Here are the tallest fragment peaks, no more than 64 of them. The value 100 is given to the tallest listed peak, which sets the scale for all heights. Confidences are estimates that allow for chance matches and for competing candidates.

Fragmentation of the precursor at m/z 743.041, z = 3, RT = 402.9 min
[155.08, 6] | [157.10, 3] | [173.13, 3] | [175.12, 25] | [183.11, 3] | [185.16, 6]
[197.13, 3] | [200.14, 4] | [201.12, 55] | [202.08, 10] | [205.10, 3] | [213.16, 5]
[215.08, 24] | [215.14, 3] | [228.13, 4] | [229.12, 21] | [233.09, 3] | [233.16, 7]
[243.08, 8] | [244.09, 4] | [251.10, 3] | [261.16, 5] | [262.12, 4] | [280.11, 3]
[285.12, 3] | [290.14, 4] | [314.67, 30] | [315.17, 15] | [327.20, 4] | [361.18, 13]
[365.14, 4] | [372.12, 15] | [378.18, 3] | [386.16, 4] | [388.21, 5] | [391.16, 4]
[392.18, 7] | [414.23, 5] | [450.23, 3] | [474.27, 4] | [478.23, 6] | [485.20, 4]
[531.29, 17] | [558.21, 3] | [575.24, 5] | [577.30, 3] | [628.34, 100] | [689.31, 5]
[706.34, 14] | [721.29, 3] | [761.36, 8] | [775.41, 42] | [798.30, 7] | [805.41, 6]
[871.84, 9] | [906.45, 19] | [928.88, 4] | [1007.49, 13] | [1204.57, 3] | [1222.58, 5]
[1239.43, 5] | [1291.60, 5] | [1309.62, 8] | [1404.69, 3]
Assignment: DLYSNIVLSGGTTMFPGIADR (secure)
Elemental formula: C98H155N25O32S
Intensity explained: 77%
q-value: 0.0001
Residues the ladder does not order: D1-L2, S4-I6, G10-T12
Annotated peaks:
mz,ion
155.08,int. PG
175.12,y1
185.16,int. IV-CO
200.14,int. NI-CO
201.12,a2
202.08,int. SN
205.10,int. TM-CO
213.16,int. IV
215.08,int. TM-H2O
228.13,int. NI
229.12,b2
233.09,int. TM
290.14,y2
314.67,y6²⁺
327.20,int. NIV
361.18,y3
365.14,int. YSN
388.21,y7²⁺
392.18,b3
414.23,int. SNIV
474.27,y4
478.23,int. LYSN
531.29,y5
575.24,b5-H2O
628.34,y6
689.31,b6-NH3
706.34,b6
775.41,y7
805.41,b7
906.45,y8
1007.49,y9
1204.57,y12-H2O
1222.58,y12
1291.60,y13-H2O
1309.62,y13
1404.69,y14-H2O

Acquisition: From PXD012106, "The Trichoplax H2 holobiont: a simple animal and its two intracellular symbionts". The sample comes from Trichoplax sp. H2. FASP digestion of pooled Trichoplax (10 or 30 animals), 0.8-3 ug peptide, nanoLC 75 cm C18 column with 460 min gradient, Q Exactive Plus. Sample conditions: material: whole animals. Proteins were digested with trypsin. Fragmentation: HCD.